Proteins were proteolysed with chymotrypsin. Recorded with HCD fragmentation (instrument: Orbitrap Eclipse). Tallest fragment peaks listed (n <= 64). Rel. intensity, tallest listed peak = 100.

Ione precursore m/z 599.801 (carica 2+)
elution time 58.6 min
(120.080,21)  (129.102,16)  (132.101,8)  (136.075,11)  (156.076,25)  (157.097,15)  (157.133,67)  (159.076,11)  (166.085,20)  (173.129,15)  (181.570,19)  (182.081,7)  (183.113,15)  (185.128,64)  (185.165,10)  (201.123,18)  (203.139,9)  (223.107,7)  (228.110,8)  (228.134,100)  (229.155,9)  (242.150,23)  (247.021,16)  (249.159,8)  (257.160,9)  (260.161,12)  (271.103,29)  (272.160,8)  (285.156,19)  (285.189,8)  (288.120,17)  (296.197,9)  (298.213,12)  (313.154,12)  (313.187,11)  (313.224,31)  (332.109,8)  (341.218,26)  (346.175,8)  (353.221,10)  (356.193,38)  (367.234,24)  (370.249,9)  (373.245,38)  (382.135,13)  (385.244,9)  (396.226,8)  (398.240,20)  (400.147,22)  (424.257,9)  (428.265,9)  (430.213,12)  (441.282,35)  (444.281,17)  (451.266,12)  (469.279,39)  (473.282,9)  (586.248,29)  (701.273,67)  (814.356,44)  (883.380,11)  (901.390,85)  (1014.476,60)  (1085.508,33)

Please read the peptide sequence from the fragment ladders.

Neutral mass 1197.587 Da (precursor m/z 599.801, 2+).

Start at 19.018 (water plus a proton) and follow the y series from the C-terminus:
y1 156.076: +137.058 = H
y2 271.103: +115.027 = D
y3 400.147: +129.044 = E
y5 586.248: +186.101 = a gap (could be S + V, in either order)
y6 701.273: +115.025 = D
y7 814.356: +113.083 = L/I
y8 901.390: +87.034 = S
y9 1014.476: +113.086 = L/I
y10 1085.508: +71.032 = A
Mass difference, last y ion to MH+: 113.09 = L/I

Reading from the N-terminal end, the b series starts at a proton (1.007):
b2 185.128: +184.121 = a gap (could be A + L/I, in either order)
b3 298.213: +113.085 = L/I
b4 385.244: +87.031 = S

The steps fix LALSLD[186.101]EDH, where a mass stands for residues that they leave open. L = Leu or Ile.

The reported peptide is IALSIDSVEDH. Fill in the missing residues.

SV accounts for the 186.101 gap (calc. 186.100).
Calculated mass 1197.588 Da; observed 1197.587 Da.

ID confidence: secure
Ions assigned:
m/z 901.390: y(8)
m/z 157.133: a(2)
m/z 701.273: y(6)
m/z 185.128: b(2)
m/z 1014.476: y(9)
m/z 814.356: y(7)
m/z 1085.508: y(10)
m/z 586.248: y(5)
m/z 271.103: y(2)
m/z 156.076: y(1)
m/z 367.234: b(4)-H2O
m/z 400.147: y(3)
m/z 201.123: int LS
m/z 173.129: int LS-CO
m/z 183.113: int LS-H2O
m/z 382.135: y(3)-H2O
m/z 298.213: b(3)
m/z 883.380: y(8)-H2O
m/z 385.244: b(4)
m/z 272.160: int ALS